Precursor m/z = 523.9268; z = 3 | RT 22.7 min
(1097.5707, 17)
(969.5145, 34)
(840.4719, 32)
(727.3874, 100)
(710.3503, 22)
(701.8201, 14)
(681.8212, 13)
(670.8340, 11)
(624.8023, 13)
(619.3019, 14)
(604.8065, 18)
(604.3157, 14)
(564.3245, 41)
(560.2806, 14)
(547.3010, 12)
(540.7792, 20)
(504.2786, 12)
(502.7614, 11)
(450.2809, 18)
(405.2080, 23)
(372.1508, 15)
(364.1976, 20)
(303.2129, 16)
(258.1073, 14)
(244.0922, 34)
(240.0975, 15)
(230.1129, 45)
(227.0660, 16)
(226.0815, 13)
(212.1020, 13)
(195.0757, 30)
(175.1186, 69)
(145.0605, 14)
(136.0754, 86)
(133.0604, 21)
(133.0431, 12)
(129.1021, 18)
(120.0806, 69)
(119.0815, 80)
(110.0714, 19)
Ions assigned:
y1 +R: 175.1186
y2 +K: 303.2129
y3 +F: 450.2809
y4 +N: 564.3245
y5 +Y: 727.3874
y5++: 364.1976
y6 +I: 840.4719
y7 +E: 969.5145
y8 +Q: 1097.5707
y10++ +DQ: 670.8340
b2 +TQ: 230.1129
y4-NH3: 547.3010
y8-NH3++: 540.7792
y9-H2O++: 604.3157
y9-NH3++: 604.8065
b2-H2O: 212.1020
internal QE-H2O: 240.0975
internal QD: 244.0922
internal QE: 258.1073
internal QDQ: 372.1508
imm. F: 120.0806
imm. Y: 136.0754
Best hit: TQDQQEIYNFKR (confidence 0.99)
Matched intensity: 67%; Bond coverage: 9 of 11; Protein's organism: Homo sapiens; Measured neutral mass: 1568.759 Da

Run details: Organism(s): Homo sapiens. Tandem mass spectra were obtained by HCD.